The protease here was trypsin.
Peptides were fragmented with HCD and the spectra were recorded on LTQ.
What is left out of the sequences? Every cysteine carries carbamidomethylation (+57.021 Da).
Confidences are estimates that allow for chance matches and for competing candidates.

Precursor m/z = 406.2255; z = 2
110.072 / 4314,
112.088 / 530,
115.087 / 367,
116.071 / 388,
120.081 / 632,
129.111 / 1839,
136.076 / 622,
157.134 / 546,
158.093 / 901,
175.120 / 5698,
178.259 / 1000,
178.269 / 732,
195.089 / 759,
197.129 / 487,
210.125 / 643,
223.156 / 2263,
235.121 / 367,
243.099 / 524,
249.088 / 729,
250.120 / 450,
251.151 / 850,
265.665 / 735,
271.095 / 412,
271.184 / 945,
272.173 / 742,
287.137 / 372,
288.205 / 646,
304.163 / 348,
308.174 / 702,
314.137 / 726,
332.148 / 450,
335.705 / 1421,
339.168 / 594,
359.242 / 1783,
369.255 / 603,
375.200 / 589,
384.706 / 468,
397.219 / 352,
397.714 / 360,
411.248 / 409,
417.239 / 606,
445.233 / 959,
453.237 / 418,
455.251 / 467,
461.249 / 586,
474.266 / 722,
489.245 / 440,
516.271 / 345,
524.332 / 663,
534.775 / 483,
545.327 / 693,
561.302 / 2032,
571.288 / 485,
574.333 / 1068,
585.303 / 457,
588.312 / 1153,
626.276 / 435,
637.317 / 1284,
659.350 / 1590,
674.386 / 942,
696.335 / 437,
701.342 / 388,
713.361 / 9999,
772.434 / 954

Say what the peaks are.
110.072 imm. H; 112.088 imm. R-NH3; 158.093 y1-NH3+; 175.120 y1+; 223.156 a2+; 251.151 b2+; 287.137 y2-NH3+; 304.163 y2+; 308.174 b3+; 397.219 precursor-H2O++; 397.714 precursor-NH3++; 561.302 y5+; 674.386 y6+

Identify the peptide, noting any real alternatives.
HIGSIER
Reliability: 99%
Next best: -

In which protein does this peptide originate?
Hypothetical conserved protein (RHE_CH00479, Q2KCY6), residues 39 to 45.